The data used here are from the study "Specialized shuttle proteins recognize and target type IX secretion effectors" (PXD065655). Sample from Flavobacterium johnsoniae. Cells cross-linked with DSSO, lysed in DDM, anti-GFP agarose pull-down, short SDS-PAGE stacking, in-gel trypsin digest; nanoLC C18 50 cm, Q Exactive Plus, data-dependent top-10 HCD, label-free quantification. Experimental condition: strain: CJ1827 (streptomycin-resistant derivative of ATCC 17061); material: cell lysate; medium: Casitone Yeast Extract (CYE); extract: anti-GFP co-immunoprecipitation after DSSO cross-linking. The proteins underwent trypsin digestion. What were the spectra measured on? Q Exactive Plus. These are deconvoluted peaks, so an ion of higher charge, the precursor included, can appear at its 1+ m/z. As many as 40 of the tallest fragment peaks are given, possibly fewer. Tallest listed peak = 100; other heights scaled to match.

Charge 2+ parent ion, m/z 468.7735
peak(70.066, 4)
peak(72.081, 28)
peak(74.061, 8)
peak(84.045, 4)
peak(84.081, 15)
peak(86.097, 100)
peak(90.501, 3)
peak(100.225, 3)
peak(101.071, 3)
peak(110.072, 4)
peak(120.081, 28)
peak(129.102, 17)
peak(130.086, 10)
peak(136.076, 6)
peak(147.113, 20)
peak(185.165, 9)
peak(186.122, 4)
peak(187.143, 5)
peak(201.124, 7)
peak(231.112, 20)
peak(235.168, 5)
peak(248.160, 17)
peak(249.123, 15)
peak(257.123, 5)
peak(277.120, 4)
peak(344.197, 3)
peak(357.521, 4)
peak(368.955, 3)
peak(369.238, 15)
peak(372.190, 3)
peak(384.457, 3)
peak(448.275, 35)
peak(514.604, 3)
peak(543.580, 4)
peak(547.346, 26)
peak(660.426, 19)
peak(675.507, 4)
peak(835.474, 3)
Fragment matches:
y_1+ 147.11
y_2+ 248.16
y_4+ 448.28
y_5+ 547.35
y_6+ 660.43
b_2+ 277.12
y_1-H2O+ 129.10
y_1-NH3+ 130.09
b_3-H2O+ 372.19
a_2+ 249.12
internal SL 201.12
imm V 72.08
imm T 74.06
imm E-H2O 84.05
imm K-NH3 84.08
imm L/I 86.10
imm F 120.08
Putative peptide: EFLVSLTK (high)
Monoisotopic mass: 935.5328 Da
Error: -0.4 ppm
Intensity explained: 76%
Bonds covered: 5 of 7
Measured neutral mass: 935.532 Da